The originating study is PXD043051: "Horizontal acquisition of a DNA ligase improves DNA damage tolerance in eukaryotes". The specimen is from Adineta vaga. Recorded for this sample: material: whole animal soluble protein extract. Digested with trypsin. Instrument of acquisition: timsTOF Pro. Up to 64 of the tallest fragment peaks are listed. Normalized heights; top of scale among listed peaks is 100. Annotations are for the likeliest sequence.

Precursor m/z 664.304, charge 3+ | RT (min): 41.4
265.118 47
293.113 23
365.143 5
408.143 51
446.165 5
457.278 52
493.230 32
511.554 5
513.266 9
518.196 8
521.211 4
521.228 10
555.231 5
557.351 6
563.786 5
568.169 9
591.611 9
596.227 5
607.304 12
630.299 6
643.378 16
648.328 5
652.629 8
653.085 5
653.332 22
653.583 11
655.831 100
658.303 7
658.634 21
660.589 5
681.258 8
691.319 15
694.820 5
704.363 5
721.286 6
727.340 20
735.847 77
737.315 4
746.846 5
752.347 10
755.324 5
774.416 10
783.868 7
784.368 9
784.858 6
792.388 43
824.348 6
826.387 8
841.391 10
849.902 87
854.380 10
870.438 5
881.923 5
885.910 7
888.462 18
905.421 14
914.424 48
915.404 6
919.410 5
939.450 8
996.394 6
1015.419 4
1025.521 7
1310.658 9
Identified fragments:
| m/z | ion |
|---|---|
| 457.28 | y4 |
| 643.38 | y6 +SV |
| 774.42 | y7 +M |
| 888.46 | y8 +N |
| 1025.52 | y9 +H |
| 513.27 | y9^2+ |
| 563.79 | y10^2+ +T |
| 607.30 | y11^2+ +S |
| 1310.66 | y12 +P |
| 655.83 | y12^2+ |
| 735.85 | y13^2+ +C(+57.02) |
| 792.39 | y14^2+ +I |
| 849.90 | y15^2+ +D |
| 914.42 | y16^2+ +E |
| 293.11 | b2 +YE |
| 408.14 | b3 +D |
| 521.23 | b4 +I |
| 681.26 | b5 +C(+57.02) |
| 783.87 | y14-17^2+ |
| 841.39 | y15-17^2+ |
| 905.42 | y16-18^2+ |
| 265.12 | a2 |
| 493.23 | a4 |
| 658.30 | precursor-18^3+ |
| 658.63 | precursor-17^3+ |
| 518.20 | int(EDIC(+57.02)) |
| 784.37 | y14-17^2+ M+1 |
Suggested sequence: YEDIC(+57.02)PSTHNMSVPNVK [99%]
Modified residues: carbamidomethylation on C5; Monoisotopic mass: 1989.8924 Da; Bonds covered: 12 of 16